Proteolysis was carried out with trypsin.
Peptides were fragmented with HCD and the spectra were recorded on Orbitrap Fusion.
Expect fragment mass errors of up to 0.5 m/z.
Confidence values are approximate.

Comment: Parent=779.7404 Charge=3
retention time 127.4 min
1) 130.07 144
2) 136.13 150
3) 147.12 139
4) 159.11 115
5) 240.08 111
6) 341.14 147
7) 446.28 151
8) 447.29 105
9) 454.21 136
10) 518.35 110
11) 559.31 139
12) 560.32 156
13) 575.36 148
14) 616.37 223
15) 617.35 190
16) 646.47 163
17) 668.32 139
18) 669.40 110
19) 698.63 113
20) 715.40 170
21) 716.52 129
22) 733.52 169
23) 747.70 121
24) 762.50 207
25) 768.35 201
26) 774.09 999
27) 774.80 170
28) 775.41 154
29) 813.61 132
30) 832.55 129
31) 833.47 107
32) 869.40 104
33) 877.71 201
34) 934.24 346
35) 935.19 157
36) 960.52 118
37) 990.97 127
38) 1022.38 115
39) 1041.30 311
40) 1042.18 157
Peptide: QQTILQMVIDQGQVSVTDLAK plus a sodium ion in place of a proton (+21.982 Da), site not determined
Match probability: 90%
Observed mass: 2336.199 Da
What each peak is: 130.07 y1-NH3+, 147.12 y1+, 240.08 b2-NH3+, 341.14 b3-NH3+, 446.28 y4+, 454.21 b4-NH3+, 646.47 y6+, 698.63 y13++, 715.40 y7-H2O+, 733.52 y7+, 774.09 precursor-H2O+++, 813.61 y15++, 832.55 y8+, 877.71 y16++, 934.24 y17++, 960.52 y9+, 990.97 y18++, 1041.30 y19++